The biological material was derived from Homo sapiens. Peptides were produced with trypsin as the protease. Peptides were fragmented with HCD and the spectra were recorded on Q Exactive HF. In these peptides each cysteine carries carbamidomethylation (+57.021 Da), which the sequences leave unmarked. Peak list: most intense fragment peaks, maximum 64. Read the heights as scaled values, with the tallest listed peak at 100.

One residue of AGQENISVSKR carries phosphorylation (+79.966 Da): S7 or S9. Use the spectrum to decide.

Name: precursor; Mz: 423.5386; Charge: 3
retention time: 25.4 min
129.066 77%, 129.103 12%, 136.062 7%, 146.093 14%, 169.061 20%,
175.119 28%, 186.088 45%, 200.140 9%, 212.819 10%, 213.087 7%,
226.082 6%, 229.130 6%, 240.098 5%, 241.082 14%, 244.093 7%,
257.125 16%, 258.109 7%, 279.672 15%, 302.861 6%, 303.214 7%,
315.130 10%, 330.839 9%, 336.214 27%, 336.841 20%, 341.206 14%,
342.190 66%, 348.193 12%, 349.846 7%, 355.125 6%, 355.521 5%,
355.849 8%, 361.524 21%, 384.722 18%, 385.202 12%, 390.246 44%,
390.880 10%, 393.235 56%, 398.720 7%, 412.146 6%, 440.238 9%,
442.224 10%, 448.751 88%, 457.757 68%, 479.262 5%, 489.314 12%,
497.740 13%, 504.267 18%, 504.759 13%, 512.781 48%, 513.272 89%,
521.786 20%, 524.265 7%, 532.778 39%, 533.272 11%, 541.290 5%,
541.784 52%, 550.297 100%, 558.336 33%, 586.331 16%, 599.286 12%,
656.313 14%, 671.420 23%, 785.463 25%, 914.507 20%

The observation of y3+ at 390.246 and y4+ at 489.314 is consistent with S7 and inconsistent with S9. The site is S7, and the peptide is written AGQENIS[Phospho]VSKR.

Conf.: very high, 99%
Labelled peaks: 175.119 y1+, 303.214 y2+, 390.246 y3+, 489.314 y4+, 656.313 y5+, 385.202 y6++, 442.224 y7++, 599.286 y10++, 129.066 b2+, 257.125 b3+, 558.336 y5-H3PO4+, 279.672 y5-H3PO4++, 671.420 y6-H3PO4+, 336.214 y6-H3PO4++, 785.463 y7-H3PO4+, 393.235 y7-H3PO4++, 914.507 y8-H3PO4+, 457.757 y8-H3PO4++, 497.740 y8-H2O++, 521.786 y9-H3PO4++, 550.297 y10-H3PO4++, 240.098 b3-NH3+, 229.130 a3+, 390.880 precursor-H3PO4+++, 186.088 int. GQ, 226.082 int. EN-H2O, 244.093 int. EN, 258.109 int. QE, 315.130 int. GQE